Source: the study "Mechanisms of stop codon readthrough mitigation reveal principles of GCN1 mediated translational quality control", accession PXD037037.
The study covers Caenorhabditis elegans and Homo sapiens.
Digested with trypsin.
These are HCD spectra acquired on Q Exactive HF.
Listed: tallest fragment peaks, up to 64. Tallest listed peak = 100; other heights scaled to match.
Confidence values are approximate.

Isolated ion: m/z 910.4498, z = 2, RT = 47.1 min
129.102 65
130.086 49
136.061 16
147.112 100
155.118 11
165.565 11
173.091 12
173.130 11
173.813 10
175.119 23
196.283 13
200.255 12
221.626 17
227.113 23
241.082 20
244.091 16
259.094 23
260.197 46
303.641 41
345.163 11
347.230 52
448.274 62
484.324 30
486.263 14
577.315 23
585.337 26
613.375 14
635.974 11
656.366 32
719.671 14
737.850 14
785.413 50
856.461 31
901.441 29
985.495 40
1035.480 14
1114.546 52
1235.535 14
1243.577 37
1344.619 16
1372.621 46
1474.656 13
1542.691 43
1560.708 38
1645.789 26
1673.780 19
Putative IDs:
  SRLEVAEAEEEETSIK: 0.99
Molecular formula: C75H126N20O32 | Monoisotopic mass: 1818.8847 Da | Cleavages seen: 12 of 15 | Protein match: WD repeat-containing protein 46 (WDR46, O15213) | Location: 130-145 | Taxon: Homo sapiens | Precursor neutral mass: 1818.885 Da
Fragment annotation:
129.102 65 y1-H2O
130.086 49 y1-NH3
136.061 16 ?
147.112 100 y1
155.118 11 ?
165.565 11 ?
173.091 12 ?
173.130 11 ?
173.813 10 ?
175.119 23 ?
196.283 13 ?
200.255 12 ?
221.626 17 ?
227.113 23 b2-NH3
241.082 20 internal-EE-H2O
244.091 16 ?
259.094 23 internal-EE
260.197 46 y2
303.641 41 ?
345.163 11 ?
347.230 52 y3
448.274 62 y4
484.324 30 ?
486.263 14 b4
577.315 23 y5
585.337 26 b5
613.375 14 ?
635.974 11 ?
656.366 32 b6
719.671 14 ?
737.850 14 ?
785.413 50 b7
856.461 31 b8
901.441 29 precursor-H2O++
985.495 40 b9
1035.480 14 y9
1114.546 52 b10
1235.535 14 ?
1243.577 37 b11
1344.619 16 a12
1372.621 46 b12
1474.656 13 ?
1542.691 43 b14-H2O
1560.708 38 b14
1645.789 26 a15
1673.780 19 b15